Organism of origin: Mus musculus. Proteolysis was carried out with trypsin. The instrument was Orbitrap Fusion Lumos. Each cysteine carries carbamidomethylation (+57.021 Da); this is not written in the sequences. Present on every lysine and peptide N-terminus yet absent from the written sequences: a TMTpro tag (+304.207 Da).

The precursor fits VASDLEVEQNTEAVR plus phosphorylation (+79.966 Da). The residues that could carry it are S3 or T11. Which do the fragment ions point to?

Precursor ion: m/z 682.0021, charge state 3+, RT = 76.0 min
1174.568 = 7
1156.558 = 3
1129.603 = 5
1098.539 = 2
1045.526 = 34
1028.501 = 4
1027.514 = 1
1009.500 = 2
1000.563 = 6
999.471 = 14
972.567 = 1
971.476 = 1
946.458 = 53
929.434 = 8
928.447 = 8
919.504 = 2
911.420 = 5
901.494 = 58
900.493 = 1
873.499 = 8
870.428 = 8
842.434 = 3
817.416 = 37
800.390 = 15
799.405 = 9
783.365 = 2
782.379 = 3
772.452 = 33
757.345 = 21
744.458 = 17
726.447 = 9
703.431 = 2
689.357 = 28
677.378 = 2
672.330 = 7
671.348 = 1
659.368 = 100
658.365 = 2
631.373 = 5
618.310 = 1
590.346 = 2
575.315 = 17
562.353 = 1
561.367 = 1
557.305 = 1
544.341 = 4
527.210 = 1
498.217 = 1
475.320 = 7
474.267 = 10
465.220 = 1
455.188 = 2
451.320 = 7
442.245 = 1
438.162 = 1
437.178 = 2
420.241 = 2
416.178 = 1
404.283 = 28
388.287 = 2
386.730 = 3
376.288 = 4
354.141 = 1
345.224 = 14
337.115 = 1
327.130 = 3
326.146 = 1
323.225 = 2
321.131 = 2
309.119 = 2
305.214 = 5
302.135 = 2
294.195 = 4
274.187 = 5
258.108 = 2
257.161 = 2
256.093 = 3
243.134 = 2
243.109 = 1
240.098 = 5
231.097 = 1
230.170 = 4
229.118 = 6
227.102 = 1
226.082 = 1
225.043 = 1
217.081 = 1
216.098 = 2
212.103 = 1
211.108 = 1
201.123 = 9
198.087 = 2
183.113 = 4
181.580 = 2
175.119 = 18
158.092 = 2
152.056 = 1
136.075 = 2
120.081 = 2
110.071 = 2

y7+ at 817.416, y8+ at 946.458 and y9+ at 1045.526 can be matched with the modification on S3, but not with it on T11. VAS[Phospho]DLEVEQNTEAVR, with S3 as the site.

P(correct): 99%
Peaks accounted for: 659.37 is b4-H3PO4+ | 901.49 is b6-H3PO4+ | 946.46 is y8+ | 817.42 is y7+ | 1045.53 is y9+ | 772.45 is b5-H3PO4+ | 689.36 is y6+ | 404.28 is b1+ | 757.35 is b4+ | 175.12 is y1+ | 575.32 is y5+ | 800.39 is y7-NH3+ | 999.47 is b6+ | 345.22 is y3+ | 474.27 is y4+ | 799.41 is y7-H2O+ | 201.12 is internal-DL-CO | 928.45 is y8-H2O+ | 870.43 is b5+ | 929.43 is y8-NH3+ | 1174.57 is y10+ | 475.32 is b2+ | 672.33 is y6-NH3+ | 1000.56 is b7-H3PO4+ | 229.12 is internal-DL | 240.10 is internal-EQ-H2O | 305.21 is cleaved tag | 274.19 is y2+ | 1129.60 is b8-H3PO4+ | 1028.50 is y9-NH3+ | 544.34 is b3-H3PO4+ | 376.29 is a1+ | 842.43 is a5+ | 1156.56 is y10-H2O+ | 216.10 is internal-NT | 243.13 is internal-LE | 158.09 is y1-NH3+ | 258.11 is internal-EQ | 302.14 is internal-TEA | 257.16 is y2-NH3+ | 198.09 is internal-NT-H2O | 1098.54 is b7+ | 231.10 is internal-TE | 671.35 is y6-H2O+ | 557.31 is y5-H2O+ | 243.11 is internal-QN | 971.48 is a6+ | 416.18 is internal-NTEA | 465.22 is y8-NH3++ | 1027.51 is y9-H2O+